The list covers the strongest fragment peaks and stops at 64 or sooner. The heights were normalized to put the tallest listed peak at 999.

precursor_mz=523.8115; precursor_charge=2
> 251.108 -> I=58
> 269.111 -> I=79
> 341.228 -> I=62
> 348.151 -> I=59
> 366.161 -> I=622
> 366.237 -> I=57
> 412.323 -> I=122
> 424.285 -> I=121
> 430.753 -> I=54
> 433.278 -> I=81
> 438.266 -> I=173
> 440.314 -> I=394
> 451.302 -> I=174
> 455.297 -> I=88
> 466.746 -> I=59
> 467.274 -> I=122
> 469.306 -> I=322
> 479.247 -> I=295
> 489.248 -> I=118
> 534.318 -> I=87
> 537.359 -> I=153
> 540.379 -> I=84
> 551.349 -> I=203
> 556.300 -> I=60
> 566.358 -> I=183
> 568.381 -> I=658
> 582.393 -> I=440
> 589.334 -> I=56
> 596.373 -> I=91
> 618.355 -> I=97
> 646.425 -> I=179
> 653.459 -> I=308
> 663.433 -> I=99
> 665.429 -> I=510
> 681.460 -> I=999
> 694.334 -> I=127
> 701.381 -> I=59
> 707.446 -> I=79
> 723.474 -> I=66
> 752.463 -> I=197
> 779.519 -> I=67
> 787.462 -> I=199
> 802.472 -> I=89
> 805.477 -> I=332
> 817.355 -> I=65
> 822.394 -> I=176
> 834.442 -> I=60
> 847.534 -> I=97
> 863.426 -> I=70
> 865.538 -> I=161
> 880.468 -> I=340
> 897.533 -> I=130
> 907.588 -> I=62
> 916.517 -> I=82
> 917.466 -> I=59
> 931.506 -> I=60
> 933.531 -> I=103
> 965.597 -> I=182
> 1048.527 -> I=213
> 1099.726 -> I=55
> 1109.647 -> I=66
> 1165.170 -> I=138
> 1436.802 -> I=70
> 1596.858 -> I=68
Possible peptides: {"LQKVVLPSY": "99%"}
Modifications: none
Chemical formula: C50H83N11O13
Calculated monoisotopic mass: 1045.6172 Da
Mass error: -8.3 ppm
Intensity explained: 54%
Backbone bonds with an ion: 7 of 8
Species: Homo sapiens
Measured neutral mass: 1045.608 Da
Order not fixed by the main ion series: K3-V4
Assignments: 251.108 -> y2-18 | 269.111 -> y2 | 341.228 -> b6^2 | 348.151 -> y3-18 | 366.161 -> y3 | 424.285 -> b8-18^2 | 433.278 -> b8^2 | 440.314 -> internal KVVL | 451.302 -> b4-18 | 455.297 -> internal QKVV | 467.274 -> y8^2 | 469.306 -> b4 | 479.247 -> y4 | 540.379 -> a5 | 551.349 -> b5-17 | 568.381 -> b5 | 653.459 -> a6 | 663.433 -> b6-18 | 681.460 -> b6 | 787.462 -> y7-18 | 805.477 -> y7 | 847.534 -> b8-18 | 865.538 -> b8 | 916.517 -> y8-17 | 933.531 -> y8

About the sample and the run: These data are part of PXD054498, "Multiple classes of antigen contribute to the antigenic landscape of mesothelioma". The sample was taken from Homo sapiens. The study maps the HLA class I immunopeptidome of mesothelioma to find candidate vaccine antigens such as cancer-testis antigens, endogenous retrovirus peptides and modified peptides. This deposit holds four pleural effusion cell samples, one per patient with epithelioid mesothelioma, each analysed once; there is no control group. Experimental condition: material: pleural effusion cells; clinical group: epithelioid malignant pleural mesothelioma; extract: HLA class I peptides (W6/32 immunoprecipitation). Which protease was used? None; the peptides were measured undigested. The mass spectrometer used for acquisition was Bruker Daltonics timsTOF series.